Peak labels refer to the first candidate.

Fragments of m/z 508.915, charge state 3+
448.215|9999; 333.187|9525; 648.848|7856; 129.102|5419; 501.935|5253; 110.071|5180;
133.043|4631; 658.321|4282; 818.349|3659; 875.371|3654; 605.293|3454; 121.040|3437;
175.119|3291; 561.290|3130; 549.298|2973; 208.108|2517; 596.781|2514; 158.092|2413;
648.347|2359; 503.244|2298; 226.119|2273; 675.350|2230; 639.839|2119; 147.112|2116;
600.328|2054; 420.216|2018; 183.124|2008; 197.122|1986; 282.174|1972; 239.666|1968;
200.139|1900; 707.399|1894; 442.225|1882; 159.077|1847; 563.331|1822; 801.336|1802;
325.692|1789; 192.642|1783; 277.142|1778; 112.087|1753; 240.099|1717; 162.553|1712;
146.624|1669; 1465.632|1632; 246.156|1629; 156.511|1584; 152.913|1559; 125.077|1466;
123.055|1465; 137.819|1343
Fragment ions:
110.071	Imm-H
112.087	Imm-R-NH3
133.043	Imm-C(cam)
158.092	y1-NH3
159.077	internal SA
175.119	y1
197.122	b3 2+
246.156	y2
277.142	b2-NH3
282.174	b5 2+
325.692	b6 2+
333.187	y3
448.215	y4
503.244	p-NH3 3+
596.781	b11 2+
658.321	y6
707.399	b7
818.349	y7
875.371	y8
Potential peptides:
#1 HRVIGSGC(cam)N(-nh3)LDSAR (75%)
#2 anything else (25%)
Measured neutral mass: 1523.723 Da

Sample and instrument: The study covers Homo sapiens and Mus musculus. The protease here was trypsin. Fragmentation technique: HCD.